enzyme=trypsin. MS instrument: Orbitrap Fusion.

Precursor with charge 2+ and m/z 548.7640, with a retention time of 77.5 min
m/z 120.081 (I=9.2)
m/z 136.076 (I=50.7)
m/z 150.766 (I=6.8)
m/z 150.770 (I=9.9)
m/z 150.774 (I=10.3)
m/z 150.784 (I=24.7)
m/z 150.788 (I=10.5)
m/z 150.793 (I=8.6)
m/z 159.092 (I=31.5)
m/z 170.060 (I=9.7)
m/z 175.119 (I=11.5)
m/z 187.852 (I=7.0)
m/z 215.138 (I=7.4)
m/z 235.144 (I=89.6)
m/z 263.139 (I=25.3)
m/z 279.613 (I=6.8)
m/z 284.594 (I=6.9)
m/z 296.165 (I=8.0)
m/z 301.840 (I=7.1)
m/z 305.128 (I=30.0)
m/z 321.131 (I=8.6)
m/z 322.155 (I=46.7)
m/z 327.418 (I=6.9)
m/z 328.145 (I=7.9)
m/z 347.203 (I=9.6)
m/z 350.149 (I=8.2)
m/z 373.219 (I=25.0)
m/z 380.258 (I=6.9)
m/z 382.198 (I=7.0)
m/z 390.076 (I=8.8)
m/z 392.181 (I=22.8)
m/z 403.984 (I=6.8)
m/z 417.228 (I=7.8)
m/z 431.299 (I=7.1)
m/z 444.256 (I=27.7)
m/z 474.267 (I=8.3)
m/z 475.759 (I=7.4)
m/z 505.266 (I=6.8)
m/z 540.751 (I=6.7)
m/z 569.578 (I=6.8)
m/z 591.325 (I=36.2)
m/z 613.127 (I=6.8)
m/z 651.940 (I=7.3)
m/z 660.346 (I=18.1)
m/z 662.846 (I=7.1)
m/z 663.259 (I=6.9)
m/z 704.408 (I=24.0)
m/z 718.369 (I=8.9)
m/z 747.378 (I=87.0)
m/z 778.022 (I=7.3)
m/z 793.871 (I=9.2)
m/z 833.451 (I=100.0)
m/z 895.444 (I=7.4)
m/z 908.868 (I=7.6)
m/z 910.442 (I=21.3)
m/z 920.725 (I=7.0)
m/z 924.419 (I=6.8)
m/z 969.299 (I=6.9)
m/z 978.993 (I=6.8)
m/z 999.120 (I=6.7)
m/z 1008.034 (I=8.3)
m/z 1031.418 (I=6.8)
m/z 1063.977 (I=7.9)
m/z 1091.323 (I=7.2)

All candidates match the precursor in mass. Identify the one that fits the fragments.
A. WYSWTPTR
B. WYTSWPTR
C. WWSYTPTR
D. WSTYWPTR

A, which is WYSWTPTR.

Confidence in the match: very high
Fragment assignments: 136.076 (immonium Y), 159.092 (immonium W), 175.119 (y1), 322.155 (a2), 350.149 (b2), 373.219 (y3), 474.267 (y4), 660.346 (y5), 747.378 (y6), 910.442 (y7)